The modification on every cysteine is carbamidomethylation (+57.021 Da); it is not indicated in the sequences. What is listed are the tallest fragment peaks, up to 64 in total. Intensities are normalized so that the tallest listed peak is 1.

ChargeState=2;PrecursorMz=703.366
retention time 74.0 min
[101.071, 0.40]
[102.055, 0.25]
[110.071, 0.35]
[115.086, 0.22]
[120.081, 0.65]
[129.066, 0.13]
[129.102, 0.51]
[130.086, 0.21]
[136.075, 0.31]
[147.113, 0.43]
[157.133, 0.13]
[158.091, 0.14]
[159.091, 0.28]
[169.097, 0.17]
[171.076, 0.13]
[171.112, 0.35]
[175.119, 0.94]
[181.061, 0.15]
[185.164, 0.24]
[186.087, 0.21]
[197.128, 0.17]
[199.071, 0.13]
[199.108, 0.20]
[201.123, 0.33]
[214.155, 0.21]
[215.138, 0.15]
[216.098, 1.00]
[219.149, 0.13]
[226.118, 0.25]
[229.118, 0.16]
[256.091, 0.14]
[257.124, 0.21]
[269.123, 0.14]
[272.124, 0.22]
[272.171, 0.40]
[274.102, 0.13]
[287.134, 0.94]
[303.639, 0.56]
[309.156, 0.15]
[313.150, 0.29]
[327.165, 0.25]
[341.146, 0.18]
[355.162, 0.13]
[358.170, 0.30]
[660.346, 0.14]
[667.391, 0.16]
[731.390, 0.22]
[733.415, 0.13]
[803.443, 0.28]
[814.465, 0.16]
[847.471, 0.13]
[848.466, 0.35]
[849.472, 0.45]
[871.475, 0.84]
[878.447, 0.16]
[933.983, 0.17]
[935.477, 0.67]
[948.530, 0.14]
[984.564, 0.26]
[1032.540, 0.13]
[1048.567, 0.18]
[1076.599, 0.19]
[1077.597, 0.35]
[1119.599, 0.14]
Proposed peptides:
  TNAALGFAQM[Oxidation]LPR | secure
Elemental formula: C61H100N18O18S | Intensity explained: 45% | Bonds covered: 9 of 12 | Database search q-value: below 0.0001 | Protein: Mitochondrial inner membrane m-AAA protease component paraplegin (SPG7, Q9UQ90) | Protein positions: 600-612 | Stretches of unproven order: T1-N2, Q9-L11
Identified fragments:
Q immonium	101.071
F immonium	120.081
y1-NH3	158.091
y1	175.119
b2-NH3	199.071
b2	216.098
int. NAA	257.124
b3-H2O	269.123
y2	272.171
b3	287.134
b4-NH3	341.146
b4	358.170
y5	660.346
y6-CH4SO	667.391
y6	731.390
y8-CH4SO	871.475
y7	878.447
y8	935.477
y9-CH4SO	984.564
y9	1048.567
y10	1119.599

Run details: The study's record names Caenorhabditis elegans and Homo sapiens. Digestion: trypsin. Fragmentation by HCD; spectra measured on Q Exactive HF.